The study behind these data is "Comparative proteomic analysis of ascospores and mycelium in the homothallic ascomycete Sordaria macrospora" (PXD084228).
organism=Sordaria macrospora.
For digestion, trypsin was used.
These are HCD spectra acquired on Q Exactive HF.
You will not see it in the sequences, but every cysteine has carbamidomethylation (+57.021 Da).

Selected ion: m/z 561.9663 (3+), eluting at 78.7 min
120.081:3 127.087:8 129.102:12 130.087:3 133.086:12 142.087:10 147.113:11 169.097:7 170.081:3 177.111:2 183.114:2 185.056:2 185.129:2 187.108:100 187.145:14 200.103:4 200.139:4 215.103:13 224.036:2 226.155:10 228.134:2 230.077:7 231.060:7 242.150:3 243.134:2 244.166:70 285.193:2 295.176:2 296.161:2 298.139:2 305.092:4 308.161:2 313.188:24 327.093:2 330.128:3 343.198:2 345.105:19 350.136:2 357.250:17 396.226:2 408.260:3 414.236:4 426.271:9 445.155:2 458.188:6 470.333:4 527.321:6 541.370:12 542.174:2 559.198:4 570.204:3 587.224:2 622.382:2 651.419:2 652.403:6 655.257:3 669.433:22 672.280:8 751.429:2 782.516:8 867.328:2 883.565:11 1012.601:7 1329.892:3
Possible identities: {"DVDDNLETIQALLPK": "99%"}
Modifications: none | Elemental formula: C73H122N18O27 | Calculated monoisotopic mass: 1682.8727 Da | Share of listed intensity explained: 80% | Source protein: Importin N-terminal domain-containing protein (SMACR_00993, A0A8S8ZHG6) | Precursor neutral mass: 1682.877 Da | Order not shown by the fragments: D1-V2
Interpreted peaks: 187.108 is a2+, 244.166 is y2+, 313.188 is internal IQA, 669.433 is y6+, 345.105 is internal DDN, 357.250 is y3+, 215.103 is b2+, 541.370 is y5+, 129.102 is y1-H2O+, 883.565 is y8+, 147.113 is y1+, 226.155 is y2-H2O+, 426.271 is internal IQAL, 672.280 is b6+, 782.516 is y7+, 230.077 is internal DN, 1012.601 is y9+, 231.060 is internal DD, 652.403 is y6-NH3+, 458.188 is internal DDNL, 470.333 is y4+, 200.103 is internal QA, 200.139 is internal NL-CO, 559.198 is b5+, 414.236 is internal TIQA, 130.087 is y1-NH3+, 330.128 is b3+, 242.150 is internal IQ, 655.257 is b6-NH3+, 542.174 is b5-NH3+, 185.129 is internal AL, 243.134 is internal LE, 343.198 is internal TIQ, 228.134 is internal NL, 445.155 is b4+